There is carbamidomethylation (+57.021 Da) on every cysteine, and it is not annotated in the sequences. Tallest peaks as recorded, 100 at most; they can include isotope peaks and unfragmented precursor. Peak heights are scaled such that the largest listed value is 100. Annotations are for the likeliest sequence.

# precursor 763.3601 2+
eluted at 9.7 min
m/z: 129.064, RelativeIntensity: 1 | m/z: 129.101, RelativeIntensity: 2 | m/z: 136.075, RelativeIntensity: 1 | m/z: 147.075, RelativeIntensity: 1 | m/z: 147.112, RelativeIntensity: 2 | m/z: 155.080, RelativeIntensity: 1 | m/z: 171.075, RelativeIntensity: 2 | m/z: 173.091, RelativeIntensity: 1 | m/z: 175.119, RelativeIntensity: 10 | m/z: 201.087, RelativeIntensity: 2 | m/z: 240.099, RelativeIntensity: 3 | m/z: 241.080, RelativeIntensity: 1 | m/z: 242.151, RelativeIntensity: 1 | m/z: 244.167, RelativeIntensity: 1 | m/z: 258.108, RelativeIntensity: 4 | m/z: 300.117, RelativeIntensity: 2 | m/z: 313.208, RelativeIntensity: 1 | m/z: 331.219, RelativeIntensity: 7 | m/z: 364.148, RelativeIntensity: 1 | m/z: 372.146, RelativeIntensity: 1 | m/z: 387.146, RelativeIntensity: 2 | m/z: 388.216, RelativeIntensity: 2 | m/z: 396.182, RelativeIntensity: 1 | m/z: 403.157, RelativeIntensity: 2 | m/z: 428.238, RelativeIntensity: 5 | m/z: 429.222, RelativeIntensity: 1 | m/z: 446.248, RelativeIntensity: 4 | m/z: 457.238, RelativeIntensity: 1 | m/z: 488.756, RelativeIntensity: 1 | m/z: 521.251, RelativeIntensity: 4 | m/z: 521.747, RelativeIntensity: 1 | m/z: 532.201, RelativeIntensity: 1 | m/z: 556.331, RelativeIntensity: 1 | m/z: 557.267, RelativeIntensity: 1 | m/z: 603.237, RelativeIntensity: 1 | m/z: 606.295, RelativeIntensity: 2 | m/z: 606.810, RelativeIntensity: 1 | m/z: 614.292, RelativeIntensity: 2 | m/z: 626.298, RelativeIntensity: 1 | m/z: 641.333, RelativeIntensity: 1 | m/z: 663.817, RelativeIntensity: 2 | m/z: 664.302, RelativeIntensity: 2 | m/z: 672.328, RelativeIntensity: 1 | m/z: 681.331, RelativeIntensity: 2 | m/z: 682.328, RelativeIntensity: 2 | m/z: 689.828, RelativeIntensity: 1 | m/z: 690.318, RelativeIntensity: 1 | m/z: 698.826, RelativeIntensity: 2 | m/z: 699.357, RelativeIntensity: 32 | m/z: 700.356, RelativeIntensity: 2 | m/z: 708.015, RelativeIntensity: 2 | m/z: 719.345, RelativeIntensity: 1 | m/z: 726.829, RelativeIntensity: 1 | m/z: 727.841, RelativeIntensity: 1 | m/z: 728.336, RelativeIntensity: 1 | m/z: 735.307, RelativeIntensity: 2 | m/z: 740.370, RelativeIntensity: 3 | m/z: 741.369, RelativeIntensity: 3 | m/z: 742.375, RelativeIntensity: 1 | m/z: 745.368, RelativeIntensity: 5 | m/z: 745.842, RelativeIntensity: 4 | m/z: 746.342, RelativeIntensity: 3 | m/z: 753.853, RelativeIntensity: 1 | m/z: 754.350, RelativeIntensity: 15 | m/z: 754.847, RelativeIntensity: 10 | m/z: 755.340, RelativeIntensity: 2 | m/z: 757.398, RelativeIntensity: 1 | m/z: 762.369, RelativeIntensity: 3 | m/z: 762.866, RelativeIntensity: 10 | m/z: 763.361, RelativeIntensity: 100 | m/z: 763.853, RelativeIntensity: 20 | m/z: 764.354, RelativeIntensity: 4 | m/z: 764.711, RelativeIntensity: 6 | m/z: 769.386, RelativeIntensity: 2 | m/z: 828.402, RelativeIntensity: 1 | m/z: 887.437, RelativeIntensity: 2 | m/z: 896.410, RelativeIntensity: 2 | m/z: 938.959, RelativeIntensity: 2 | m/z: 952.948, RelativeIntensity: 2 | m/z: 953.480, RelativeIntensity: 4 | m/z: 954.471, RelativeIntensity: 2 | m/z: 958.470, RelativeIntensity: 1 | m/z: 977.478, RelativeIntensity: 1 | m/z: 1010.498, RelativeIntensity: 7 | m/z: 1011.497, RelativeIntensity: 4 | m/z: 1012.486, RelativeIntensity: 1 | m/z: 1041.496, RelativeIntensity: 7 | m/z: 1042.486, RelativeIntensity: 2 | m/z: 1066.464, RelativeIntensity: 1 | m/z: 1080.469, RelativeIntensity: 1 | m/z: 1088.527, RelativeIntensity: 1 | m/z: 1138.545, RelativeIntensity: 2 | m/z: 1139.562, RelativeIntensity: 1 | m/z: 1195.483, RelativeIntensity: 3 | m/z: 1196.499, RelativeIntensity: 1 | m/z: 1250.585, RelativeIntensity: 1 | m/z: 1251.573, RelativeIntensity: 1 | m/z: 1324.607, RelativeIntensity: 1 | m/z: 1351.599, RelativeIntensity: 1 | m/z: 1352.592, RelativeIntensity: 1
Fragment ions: {"175.12": "y1 +R", "331.22": "y2 +R", "446.25": "y3 +N(deam)", "488.76": "y8++", "698.83": "y11++ +QYE", "258.11": "b2 +EQ", "1080.47": "b9", "1195.48": "b10 +N(deam)", "1351.60": "b11 +R", "313.21": "y2-H2O", "428.24": "y3-H2O", "429.22": "y3-NH3", "556.33": "y4-H2O", "757.40": "y6-NH3", "887.44": "y7-H2O", "1088.53": "y9-NH3", "1250.59": "y10-H2O", "1251.57": "y10-NH3", "626.30": "y10-NH3++", "689.83": "y11-H2O++", "690.32": "y11-NH3++", "240.10": "b2-H2O", "241.08": "b2-NH3", "403.16": "b3-H2O", "532.20": "b4-H2O", "603.24": "b5-H2O", "754.35": "prec-H2O++", "763.36": "prec++", "364.15": "internal YEA", "136.08": "imm(Y)", "754.85": "prec-H2O++ 13C", "1352.59": "b11 13C"}
Potential peptides:
- EQYEAMAEKN(deam)RR, 0.99
PTMs: deamidation on N10
Precursor neutral mass: 1524.706 Da
Residues the ladder does not order: Y3-E4, A5-K9

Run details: Sample from Bos taurus. The sample: strain: Holstein; material: rumen epithelium. Enzyme: trypsin. Instrument = Q Exactive HF; fragmentation = HCD.